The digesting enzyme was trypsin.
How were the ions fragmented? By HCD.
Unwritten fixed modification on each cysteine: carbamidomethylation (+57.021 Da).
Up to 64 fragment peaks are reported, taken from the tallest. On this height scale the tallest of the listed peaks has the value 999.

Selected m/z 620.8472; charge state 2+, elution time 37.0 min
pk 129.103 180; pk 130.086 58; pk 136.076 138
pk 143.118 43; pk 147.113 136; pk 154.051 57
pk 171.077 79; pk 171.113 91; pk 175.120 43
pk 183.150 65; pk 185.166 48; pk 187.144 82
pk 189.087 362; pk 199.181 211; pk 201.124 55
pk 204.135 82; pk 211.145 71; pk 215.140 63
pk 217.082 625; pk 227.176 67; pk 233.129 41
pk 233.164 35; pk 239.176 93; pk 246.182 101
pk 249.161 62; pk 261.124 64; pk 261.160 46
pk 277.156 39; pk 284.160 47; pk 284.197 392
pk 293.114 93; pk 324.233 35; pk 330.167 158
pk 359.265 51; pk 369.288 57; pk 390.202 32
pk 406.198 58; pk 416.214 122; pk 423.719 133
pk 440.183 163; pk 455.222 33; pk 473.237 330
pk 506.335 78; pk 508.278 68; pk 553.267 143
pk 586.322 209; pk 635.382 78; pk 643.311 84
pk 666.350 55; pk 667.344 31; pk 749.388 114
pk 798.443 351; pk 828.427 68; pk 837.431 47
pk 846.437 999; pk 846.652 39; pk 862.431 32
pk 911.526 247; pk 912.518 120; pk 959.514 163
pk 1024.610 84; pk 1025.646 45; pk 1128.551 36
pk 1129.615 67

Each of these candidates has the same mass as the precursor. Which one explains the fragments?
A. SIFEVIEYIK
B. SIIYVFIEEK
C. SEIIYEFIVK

Option C. Ion types: b and y; matched: 2 for A, 2 for B and 10 for C.

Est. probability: 0.99
Peaks accounted for:
mz,ion
217.082,b2+
189.087,a2+
798.443,y6+
911.526,y7+
129.103,y1-H2O+
440.183,internal-YEF
330.167,b3+
553.267,internal-IYEF
136.076,imm(Y)
147.113,y1+
246.182,y2+
1024.610,y8+
506.335,y4+
635.382,y5+
406.198,internal-IYE
130.086,y1-NH3+
359.265,y3+
390.202,internal-EFI